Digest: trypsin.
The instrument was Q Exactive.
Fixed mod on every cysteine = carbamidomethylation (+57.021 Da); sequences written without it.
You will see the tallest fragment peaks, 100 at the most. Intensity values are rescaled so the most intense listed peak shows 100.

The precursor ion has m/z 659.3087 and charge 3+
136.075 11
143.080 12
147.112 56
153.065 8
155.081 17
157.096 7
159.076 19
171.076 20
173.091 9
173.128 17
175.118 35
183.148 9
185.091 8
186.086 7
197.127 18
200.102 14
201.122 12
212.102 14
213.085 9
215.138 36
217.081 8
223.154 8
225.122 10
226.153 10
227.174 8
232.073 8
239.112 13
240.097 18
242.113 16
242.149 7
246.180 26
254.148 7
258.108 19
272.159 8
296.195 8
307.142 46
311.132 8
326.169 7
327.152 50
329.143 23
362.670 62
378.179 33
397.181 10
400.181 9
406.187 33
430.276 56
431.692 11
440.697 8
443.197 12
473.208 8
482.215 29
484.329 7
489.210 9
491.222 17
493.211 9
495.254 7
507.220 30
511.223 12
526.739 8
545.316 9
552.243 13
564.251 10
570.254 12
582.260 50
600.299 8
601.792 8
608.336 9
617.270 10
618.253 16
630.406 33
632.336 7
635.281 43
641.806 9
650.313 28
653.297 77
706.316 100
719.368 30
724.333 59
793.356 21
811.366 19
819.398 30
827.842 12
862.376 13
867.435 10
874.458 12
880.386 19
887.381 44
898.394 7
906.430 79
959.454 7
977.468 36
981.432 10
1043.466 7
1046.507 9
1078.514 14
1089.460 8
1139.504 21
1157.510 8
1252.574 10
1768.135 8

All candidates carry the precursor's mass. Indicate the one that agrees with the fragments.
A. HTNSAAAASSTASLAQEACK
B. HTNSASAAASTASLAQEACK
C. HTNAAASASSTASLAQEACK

A, i.e. HTNSAAAASSTASLAQEACK. In terms of matched b and y ions, the counts are 22 for A, 16 for B and 20 for C.

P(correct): 0.99
Marked peaks: y1 at 147.112, y2 at 307.142, y3 at 378.179, y4 at 507.220, y5 at 635.281, y6 at 706.316, y7 at 819.398, y8 at 906.430, y9 at 977.468, y10 at 1078.514, y12 at 1252.574, b2 at 239.112, b5 at 511.223, b6 at 582.260, b7 at 653.297, b7^2 at 327.152, b8 at 724.333, b8^2 at 362.670, b9 at 811.366, b9^2 at 406.187, b10 at 898.394, b13 at 1157.510, y4-H2O at 489.210, y5-H2O at 617.270, y5-NH3 at 618.253, y9-H2O at 959.454, b5-H2O at 493.211, b6-H2O at 564.251, b9-H2O at 793.356, b9-H2O^2 at 397.181, b10-H2O at 880.386, b10-H2O^2 at 440.697, b11-H2O at 981.432, b11-H2O^2 at 491.222, b12-H2O^2 at 526.739, b13-H2O at 1139.504, b13-H2O^2 at 570.254, int. AA at 143.080, int. TA-H2O at 155.081, int. SA at 159.076, int. TA at 173.091, int. SL-CO at 173.128, int. AQ at 200.102, int. SL at 201.122, int. AC at 232.073, int. QE-H2O at 240.097, int. ASL-H2O at 254.148, int. QE at 258.108, int. ASL at 272.159, int. AQE-H2O at 311.132, int. AQE at 329.143, int. AQEA at 400.181